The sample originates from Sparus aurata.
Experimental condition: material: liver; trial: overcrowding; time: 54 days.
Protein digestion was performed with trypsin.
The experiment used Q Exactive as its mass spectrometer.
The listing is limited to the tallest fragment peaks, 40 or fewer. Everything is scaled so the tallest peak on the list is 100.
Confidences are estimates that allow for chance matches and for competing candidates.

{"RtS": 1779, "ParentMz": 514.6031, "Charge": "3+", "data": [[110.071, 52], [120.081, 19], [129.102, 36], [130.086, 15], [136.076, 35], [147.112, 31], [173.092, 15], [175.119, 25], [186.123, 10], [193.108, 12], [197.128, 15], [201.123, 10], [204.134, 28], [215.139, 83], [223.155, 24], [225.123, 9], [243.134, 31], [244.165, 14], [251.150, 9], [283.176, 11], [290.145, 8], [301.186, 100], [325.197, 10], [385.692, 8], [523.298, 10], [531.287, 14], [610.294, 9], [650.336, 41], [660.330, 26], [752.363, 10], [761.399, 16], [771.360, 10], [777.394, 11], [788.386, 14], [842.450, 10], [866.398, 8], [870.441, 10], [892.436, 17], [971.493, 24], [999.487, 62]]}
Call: LEPARPTPSYEPGK, probability 0.90
PTMs: none | Error: -0.7 ppm | Explained intensity: 50% | Backbone bonds with an ion: 4 of 13 | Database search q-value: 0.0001 | Protein: Complement C3-like (LOC115576905, A0A671YCL8) | Protein's organism: Sparus aurata | Precursor neutral mass: 1540.787 Da
Labelled peaks: 301.19 = y3; 215.14 = a2; 650.34 = y12^2+; 129.10 = y1-18; 136.08 = imm(Y); 147.11 = y1; 243.13 = b2; 204.13 = y2; 130.09 = y1-17; 283.18 = y3-18; 523.30 = int PARPT; 325.20 = int PAR; 186.12 = y2-18; 225.12 = b2-18